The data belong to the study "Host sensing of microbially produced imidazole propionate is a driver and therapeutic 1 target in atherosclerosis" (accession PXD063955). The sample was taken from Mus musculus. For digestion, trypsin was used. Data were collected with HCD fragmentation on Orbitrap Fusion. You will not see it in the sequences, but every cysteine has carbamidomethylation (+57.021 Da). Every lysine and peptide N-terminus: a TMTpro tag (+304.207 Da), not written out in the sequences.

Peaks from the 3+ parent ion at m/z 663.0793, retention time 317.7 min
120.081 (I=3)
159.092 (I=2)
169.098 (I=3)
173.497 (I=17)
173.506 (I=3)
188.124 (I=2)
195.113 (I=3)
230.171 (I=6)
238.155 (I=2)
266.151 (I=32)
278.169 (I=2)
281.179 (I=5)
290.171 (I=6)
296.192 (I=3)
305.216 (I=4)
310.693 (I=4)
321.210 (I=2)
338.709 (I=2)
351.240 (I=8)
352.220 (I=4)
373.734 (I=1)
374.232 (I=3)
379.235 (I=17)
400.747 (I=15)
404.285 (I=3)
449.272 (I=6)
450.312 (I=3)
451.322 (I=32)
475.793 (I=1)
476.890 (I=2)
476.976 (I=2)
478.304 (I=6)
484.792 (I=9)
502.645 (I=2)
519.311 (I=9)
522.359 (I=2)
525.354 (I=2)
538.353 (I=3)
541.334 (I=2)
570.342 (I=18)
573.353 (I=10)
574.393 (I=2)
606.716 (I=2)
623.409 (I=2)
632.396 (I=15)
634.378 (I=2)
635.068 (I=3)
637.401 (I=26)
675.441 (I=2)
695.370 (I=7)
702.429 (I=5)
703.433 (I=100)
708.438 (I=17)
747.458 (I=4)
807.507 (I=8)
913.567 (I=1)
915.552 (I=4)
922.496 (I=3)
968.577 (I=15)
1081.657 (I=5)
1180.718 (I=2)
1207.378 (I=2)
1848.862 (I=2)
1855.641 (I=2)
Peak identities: 159.092 [imm(W)]; 169.098 [int. AP]; 195.113 [int. PP]; 266.151 [int. APP]; 305.216 [intact tag]; 310.693 [y2-NH3²⁺]; 379.235 [int. LAPP]; 404.285 [b1]; 451.322 [y1]; 478.304 [int. PPALV]; 519.311 [b2]; 632.396 [b3]; 637.401 [y2]; 675.441 [a4]; 703.433 [b4]; 708.438 [y3]; 807.507 [y4]; 968.577 [b7]; 1081.657 [b8]
Top candidate: VDLAPPALVVAWK
Estimated probability: 0.99
Other candidates: nothing close
Modifications: only the fixed ones; Formula: C83[13C]14H157N17[15N]4O22; Precursor mass error: -0.1 ppm; Intensity explained: 62%; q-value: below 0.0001; Protein match: Guanine nucleotide-binding protein-like 1 (Gnl1, P36916); Location: 227-239; Order taken from the database: P5-A7